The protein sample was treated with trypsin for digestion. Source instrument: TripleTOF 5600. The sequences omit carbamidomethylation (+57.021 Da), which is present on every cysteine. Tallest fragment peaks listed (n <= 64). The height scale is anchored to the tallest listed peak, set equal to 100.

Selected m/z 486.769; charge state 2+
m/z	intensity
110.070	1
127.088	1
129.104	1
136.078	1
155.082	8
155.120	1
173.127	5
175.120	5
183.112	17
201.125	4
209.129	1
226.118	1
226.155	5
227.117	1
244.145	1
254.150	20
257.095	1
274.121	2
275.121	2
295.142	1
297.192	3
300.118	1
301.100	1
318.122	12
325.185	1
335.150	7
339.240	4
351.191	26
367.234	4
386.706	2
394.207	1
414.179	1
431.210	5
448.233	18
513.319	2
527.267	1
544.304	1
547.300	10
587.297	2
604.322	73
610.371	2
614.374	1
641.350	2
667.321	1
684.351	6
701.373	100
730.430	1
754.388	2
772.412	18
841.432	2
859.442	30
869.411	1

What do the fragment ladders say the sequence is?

With a charge of 2+, the precursor at m/z 486.769 amounts to 971.523 Da as a neutral molecule.

Stepping through the y ions from the C-terminus, beginning from water plus a proton (19.018):
y1 175.120: +156.102 = R
y2 335.150: +160.030 = C(+57.02)
y3 448.233: +113.083 = L/I
y4 547.300: +99.067 = V
y5 604.322: +57.022 = G
y6 701.373: +97.051 = P
y7 772.412: +71.039 = A
y8 859.442: +87.030 = S
Delta mass, final y ion to intact peptide (MH+): 113.09 = L/I

Match = LSAPGVICR, mass (calc.) = 971.522 Da. The masses do not tell L from I, so that choice is not read from the ladders.

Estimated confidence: firm
Marked peaks: 127.088 PG-CO internal; 155.082 PG internal; 173.127 a2; 175.120 y1; 183.112 b2-H2O; 201.125 b2; 226.118 APG internal; 254.150 b3-H2O; 274.121 IC internal; 318.122 y2-NH3; 325.185 APGV internal; 335.150 y2; 351.191 y6(2+); 367.234 PGVI internal; 386.706 y7(2+); 431.210 y3-NH3; 448.233 y3; 527.267 PGVIC internal; 547.300 y4; 587.297 y5-NH3; 604.322 y5; 684.351 y6-NH3; 701.373 y6; 772.412 y7; 841.432 y8-H2O; 859.442 y8